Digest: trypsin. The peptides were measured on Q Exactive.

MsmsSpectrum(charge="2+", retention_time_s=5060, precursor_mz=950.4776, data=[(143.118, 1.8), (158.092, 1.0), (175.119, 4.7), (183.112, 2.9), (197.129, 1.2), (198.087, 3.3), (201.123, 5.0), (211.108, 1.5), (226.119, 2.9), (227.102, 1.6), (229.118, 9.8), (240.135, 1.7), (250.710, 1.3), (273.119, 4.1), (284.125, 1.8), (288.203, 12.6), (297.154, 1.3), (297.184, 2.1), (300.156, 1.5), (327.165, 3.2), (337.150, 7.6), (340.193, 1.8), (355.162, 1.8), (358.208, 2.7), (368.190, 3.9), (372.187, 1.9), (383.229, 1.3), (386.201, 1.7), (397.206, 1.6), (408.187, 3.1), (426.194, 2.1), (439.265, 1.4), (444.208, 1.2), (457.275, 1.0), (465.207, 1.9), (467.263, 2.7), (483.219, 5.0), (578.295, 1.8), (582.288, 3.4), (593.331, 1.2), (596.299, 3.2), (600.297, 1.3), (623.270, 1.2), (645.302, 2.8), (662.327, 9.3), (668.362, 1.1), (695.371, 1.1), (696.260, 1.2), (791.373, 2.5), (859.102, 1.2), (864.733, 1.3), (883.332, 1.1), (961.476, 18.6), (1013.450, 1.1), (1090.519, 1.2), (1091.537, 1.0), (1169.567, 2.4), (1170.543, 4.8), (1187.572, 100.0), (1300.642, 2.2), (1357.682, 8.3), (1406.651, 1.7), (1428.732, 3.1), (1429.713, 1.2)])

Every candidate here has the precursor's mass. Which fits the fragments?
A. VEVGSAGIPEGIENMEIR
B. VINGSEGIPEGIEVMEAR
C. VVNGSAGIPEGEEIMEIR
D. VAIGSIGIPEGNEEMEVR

Option A: VEVGSAGIPEGIENMEIR. How many b and y ions does each candidate match? 10 for A, 4 for B, 2 for C and 1 for D.

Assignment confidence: confident, 99%
Marked peaks: y1-NH3 158.092 | y1 175.119 | a2 201.123 | b2-H2O 211.108 | int(PE) 227.102 | b2 229.118 | int(GSAG) 273.119 | int(PEG) 284.125 | y2 288.203 | int(EGI) 300.156 | int(GIPE) 397.206 | b7-H2O 582.288 | b7 600.297 | y5-NH3 645.302 | y5 662.327 | b8-H2O 695.371 | y6 791.373 | y8 961.476 | y9 1090.519 | y10-H2O 1169.567 | y10-NH3 1170.543 | y10 1187.572 | y12 1357.682